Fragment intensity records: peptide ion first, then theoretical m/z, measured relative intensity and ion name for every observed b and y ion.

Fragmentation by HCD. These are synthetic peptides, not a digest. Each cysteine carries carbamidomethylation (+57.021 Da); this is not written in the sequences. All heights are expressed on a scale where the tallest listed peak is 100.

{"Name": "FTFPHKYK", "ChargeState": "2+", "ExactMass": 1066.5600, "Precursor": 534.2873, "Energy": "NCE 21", "mz_array": [147.113,249.123,288.169,310.176,336.695,396.192,410.229,438.271,460.753,575.330,630.303,672.383,758.398,819.451,920.499,921.462], "intensity_array": [15,40,3,15,6,4,66,7,23,7,3,100,11,50,7,16], "assignment": ["y1","b2","y4++","y2","y5++","b3","y6++","y3","y7++","y4","b5","y5","b6","y6","y7","b7"]}

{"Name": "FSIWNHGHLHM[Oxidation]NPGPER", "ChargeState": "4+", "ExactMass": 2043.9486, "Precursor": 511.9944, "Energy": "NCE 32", "mz_array": [175.119,235.108,278.148,401.214,458.236,466.555,477.217,490.230,504.569,533.759,555.289,566.595,602.288,604.290,615.302,630.799,633.301,669.331,699.328,745.841,756.350,816.367,849.389,953.426], "intensity_array": [31,42,36,37,29,6,14,4,14,7,100,63,16,35,14,35,65,38,40,6,33,20,27,4], "assignment": ["y1","b2","y5++","y3","y4","y12+++","y8++","b8++","y13+++","y9++","y5","y14+++","y10++","y15+++","b10++","y11++","y16+++","y6","y12++","b12++","y13++","y7","y14++","y8"]}

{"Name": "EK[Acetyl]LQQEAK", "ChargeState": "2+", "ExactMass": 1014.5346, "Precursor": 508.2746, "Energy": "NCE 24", "mz_array": [147.113,218.150,300.155,347.193,358.701,413.239,443.753,475.251,541.298,603.310,669.357,716.394,798.399,869.436], "intensity_array": [13,23,23,18,5,6,8,48,2,74,1,100,3,2], "assignment": ["y1","y2","b2","y3","y6++","b3","y7++","y4","b4","y5","b5","y6","b6","b7"]}

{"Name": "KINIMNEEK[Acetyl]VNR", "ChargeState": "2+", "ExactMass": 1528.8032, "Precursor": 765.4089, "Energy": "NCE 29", "mz_array": [175.119,242.186,289.162,356.229,388.230,469.313,558.336,600.354,687.378,701.361,816.421,930.464,972.482,1061.504,1142.587,1174.589,1241.656,1288.631,1401.715], "intensity_array": [7,8,11,7,8,12,13,7,16,6,16,54,3,95,2,27,3,100,27], "assignment": ["y1","b2","y2","b3","y3","b4","y4","b5","y5","y11++","y6","y7","b8","y8","b9","y9","b10","y10","y11"]}

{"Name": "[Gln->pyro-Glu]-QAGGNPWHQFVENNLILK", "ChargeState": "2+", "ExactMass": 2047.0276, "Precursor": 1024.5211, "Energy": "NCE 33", "mz_array": [147.113,183.076,240.098,260.197,297.119,373.281,411.162,480.210,486.365,508.215,553.744,600.408,603.278,667.799,677.878,694.294,714.451,724.821,770.917,781.842,819.444,831.353,838.384,843.493,942.562,959.412,1089.630,1106.480,1205.549,1217.689,1334.591,1354.748,1448.634,1540.827,1562.677,1637.880,1675.761], "intensity_array": [52,2,2,90,13,34,100,4,12,15,8,7,11,7,15,14,13,7,2,38,17,36,25,14,11,41,22,43,51,19,26,20,14,4,30,2,15], "assignment": ["y1","b2","b3","y2","b4","y3","b5","b9++","y4","b6","b10++","y5","b11++","b12++","y11++","b7","y6","b13++","y12++","b14++","y13++","b8","b15++","y7","y8","b9","y9","b10","b11","y10","b12","y11","b13","y12","b14","y13","b15"]}

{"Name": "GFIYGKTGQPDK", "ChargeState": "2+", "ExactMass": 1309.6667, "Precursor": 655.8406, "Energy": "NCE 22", "mz_array": [318.181,359.193,497.254,553.796,645.320,830.437,952.489,993.500], "intensity_array": [67,67,67,100,33,100,33,100], "assignment": ["b3","y3","y9++","y10++","y6","y8","b9","y9"]}

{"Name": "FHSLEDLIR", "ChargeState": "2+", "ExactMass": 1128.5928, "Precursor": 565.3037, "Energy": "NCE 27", "mz_array": [175.119,243.129,285.135,372.167,401.287,491.769,516.314,614.293,645.357,729.320,758.441,845.473], "intensity_array": [4,1,73,7,6,42,4,2,6,4,13,100], "assignment": ["y1","b4++","b2","b3","y3","y8++","y4","b5","y5","b6","y6","y7"]}

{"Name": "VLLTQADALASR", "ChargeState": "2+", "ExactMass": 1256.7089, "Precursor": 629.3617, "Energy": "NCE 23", "mz_array": [175.119,213.160,262.151,326.244,333.188,416.220,427.292,446.272,466.743,517.309,523.285,555.350,579.828,626.387,632.336,703.373,741.414,812.451,831.432,925.535,932.480,996.572,1045.564,1158.648], "intensity_array": [4,97,12,36,21,10,21,10,22,14,66,13,14,10,38,69,4,4,60,5,100,3,70,3], "assignment": ["y1","b2","y2","b3","y3","y8++","b4","y4","y9++","y5","y10++","b5","y11++","b6","y6","y7","b7","b8","y8","b9","y9","b10","y10","y11"]}

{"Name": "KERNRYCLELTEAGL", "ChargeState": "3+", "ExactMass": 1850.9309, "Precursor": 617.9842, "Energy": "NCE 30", "mz_array": [132.102,189.123,260.160,560.788,625.309,681.851,732.377,796.896,797.904,832.415,860.925], "intensity_array": [33,43,7,1,13,11,15,100,21,59,76], "assignment": ["y1","y2","y3","b8++","b9++","b10++","y7","b12++","y13++","b13++","b14++"]}

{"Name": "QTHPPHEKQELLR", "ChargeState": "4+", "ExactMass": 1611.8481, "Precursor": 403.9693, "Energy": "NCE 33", "mz_array": [175.119,288.203,383.884,401.287,416.235,461.921,464.225,478.241,526.796,530.330,575.322,623.849,658.388,786.483,915.526], "intensity_array": [100,97,20,82,74,23,11,14,78,72,98,77,55,15,28], "assignment": ["y1","y2","y9+++","y3","y10+++","y11+++","b4","b8++","y8++","y4","y9++","y10++","y5","y6","y7"]}